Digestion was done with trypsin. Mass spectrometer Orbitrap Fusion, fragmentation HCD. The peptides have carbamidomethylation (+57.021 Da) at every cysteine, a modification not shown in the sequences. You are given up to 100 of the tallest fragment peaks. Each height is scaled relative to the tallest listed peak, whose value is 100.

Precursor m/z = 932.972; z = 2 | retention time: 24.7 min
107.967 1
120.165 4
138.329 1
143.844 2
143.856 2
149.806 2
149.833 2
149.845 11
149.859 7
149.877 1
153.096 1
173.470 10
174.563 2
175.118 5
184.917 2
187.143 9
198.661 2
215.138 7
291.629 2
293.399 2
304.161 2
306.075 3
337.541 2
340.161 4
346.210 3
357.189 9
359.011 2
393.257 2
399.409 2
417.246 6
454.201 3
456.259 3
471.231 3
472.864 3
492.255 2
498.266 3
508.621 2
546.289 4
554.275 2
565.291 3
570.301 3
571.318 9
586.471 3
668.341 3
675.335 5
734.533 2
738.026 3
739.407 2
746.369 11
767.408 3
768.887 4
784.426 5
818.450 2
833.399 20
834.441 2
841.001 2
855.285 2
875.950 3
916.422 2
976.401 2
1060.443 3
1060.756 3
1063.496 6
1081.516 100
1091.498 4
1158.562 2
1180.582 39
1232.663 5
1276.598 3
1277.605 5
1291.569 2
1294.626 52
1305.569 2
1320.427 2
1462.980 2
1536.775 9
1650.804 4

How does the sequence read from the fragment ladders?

From precursor m/z 932.972 and charge 2+, the neutral mass comes to 1863.929 Da.

y series, C-terminal residue first, counted from water plus a proton (19.018):
y1 175.118: +156.100 = R
y2 304.161: +129.043 = E
y3 417.246: +113.085 = L/I
y4 546.289: +129.043 = E
y5 675.335: +129.046 = E
y6 746.369: +71.034 = A
y7 833.399: +87.030 = S
y9 1081.516: +248.117 = a gap that fits F + T (order open)
y10 1180.582: +99.066 = V
y11 1294.626: +114.044 = N
y? 1536.775: +242.149 = a gap that fits K + N (order open)
y? 1650.804: +114.029 = N
Step from the last y ion to MH+: 214.13 = a gap that fits L/I + T (order open)

In the b series, reading runs from the N-terminus and begins at a proton (1.007):
b2 215.138: +214.131 = a gap that fits L/I + T (order open)
b? 571.318: +356.180 = an open gap
b? 784.426: +213.108 = a gap that fits G + R, or N + V (order open)

Combined: [gap 214.131]N[gap 242.149]NV[gap 248.117]SAEELER. These steps give only the mass of each gap. Each L may be isoleucine.

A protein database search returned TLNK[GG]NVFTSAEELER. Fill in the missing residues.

The gap of 214.131 is TL, calculated 214.132.
The gap of 242.149 is K[GG], calculated 242.138.
The gap of 248.117 is FT, calculated 248.116.
Calculated mass 1863.933 Da; observed 1863.929 Da.

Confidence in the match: very high, 99%
Explained peaks: 175.118 = y1 | 187.143 = a2 | 215.138 = b2 | 304.161 = y2 | 357.189 = internal-NK[GG] | 417.246 = y3 | 456.259 = internal-K[GG]NV | 471.231 = internal-NK[GG]N | 546.289 = y4 | 570.301 = internal-NK[GG]NV | 571.318 = b4 | 668.341 = b5-NH3 | 675.335 = y5 | 746.369 = y6 | 767.408 = b6-NH3 | 768.887 = y12^2+ | 784.426 = b6 | 833.399 = y7 | 1063.496 = y9-H2O | 1081.516 = y9 | 1180.582 = y10 | 1277.605 = y11-NH3 | 1294.626 = y11 | 1536.775 = y12 | 1650.804 = y13